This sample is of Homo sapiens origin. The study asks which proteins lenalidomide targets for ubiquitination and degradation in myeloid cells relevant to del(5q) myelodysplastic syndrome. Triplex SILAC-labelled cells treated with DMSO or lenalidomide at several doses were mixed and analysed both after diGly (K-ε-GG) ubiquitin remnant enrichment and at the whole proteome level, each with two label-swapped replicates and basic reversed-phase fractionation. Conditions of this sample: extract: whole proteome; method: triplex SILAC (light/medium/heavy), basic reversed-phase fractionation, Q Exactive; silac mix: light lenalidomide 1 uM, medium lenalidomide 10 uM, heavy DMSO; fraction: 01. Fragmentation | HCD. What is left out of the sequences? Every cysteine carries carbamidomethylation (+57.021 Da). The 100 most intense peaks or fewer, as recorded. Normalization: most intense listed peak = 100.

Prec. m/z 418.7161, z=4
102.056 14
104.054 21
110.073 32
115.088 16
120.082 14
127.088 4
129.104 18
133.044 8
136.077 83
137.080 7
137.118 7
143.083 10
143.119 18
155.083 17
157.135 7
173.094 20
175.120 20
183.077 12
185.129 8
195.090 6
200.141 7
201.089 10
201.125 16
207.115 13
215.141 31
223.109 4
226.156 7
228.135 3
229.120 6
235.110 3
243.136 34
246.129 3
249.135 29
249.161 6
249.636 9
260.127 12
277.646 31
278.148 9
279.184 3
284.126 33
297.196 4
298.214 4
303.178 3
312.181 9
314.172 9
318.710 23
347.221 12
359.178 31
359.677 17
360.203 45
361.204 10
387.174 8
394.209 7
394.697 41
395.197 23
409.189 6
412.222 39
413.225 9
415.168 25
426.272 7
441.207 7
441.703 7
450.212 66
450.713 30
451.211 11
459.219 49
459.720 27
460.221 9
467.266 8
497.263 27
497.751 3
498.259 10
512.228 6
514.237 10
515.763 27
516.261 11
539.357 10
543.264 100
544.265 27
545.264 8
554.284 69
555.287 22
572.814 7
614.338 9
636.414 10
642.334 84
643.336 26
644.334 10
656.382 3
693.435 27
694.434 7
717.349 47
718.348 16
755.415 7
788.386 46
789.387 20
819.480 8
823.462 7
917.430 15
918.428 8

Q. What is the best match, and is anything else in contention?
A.
1. KPADMVIEAYGHGQR	near certain

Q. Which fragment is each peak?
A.
| m/z | ion |
|---|---|
| 102.056 | imm E |
| 104.054 | imm M |
| 110.073 | imm H |
| 136.077 | imm Y |
| 137.080 | imm Y isotope |
| 173.094 | int. EA-CO |
| 175.120 | y1 |
| 183.077 | int. EA-H2O |
| 195.090 | int. GH |
| 201.089 | int. EA |
| 207.115 | int. AY-CO |
| 215.141 | int. IE-CO |
| 226.156 | b2 |
| 235.110 | int. AY |
| 243.136 | int. IE |
| 249.135 | y4++ |
| 249.636 | y4++ isotope |
| 277.646 | y5++ |
| 278.148 | y5++ isotope |
| 279.184 | b3-H2O |
| 284.126 | int. PAD |
| 297.196 | b3 |
| 303.178 | y2 |
| 314.172 | int. IEA |
| 359.178 | y6++ |
| 359.677 | y6++ isotope |
| 360.203 | y3 |
| 361.204 | y3 isotope |
| 394.209 | b4-H2O |
| 394.697 | y7++ |
| 395.197 | y7++ isotope |
| 412.222 | b4 |
| 413.225 | b4 isotope |
| 415.168 | int. PADM |
| 450.212 | y8-H2O++ |
| 450.713 | y8-H2O++ isotope |
| 451.211 | y8-H2O++ 2nd isotope |
| 459.219 | y8++ |
| 459.720 | y8++ isotope |
| 460.221 | y8++ 2nd isotope |
| 497.263 | y4 |
| 514.237 | int. PADMV |
| 515.763 | y9++ |
| 516.261 | y9++ isotope |
| 543.264 | b5 |
| 544.265 | b5 isotope |
| 545.264 | b5 2nd isotope |
| 554.284 | y5 |
| 555.287 | y5 isotope |
| 614.338 | a6 |
| 642.334 | b6 |
| 643.336 | b6 isotope |
| 644.334 | b6 2nd isotope |
| 717.349 | y6 |
| 718.348 | y6 isotope |
| 755.415 | b7 |
| 788.386 | y7 |
| 789.387 | y7 isotope |
| 917.430 | y8 |
| 918.428 | y8 isotope |

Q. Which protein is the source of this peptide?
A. Pyridoxal phosphate homeostasis protein (PLPBP, O94903), residues 49 to 63.

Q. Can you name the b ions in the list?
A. b2, b3, b4, b5, b6 and b7.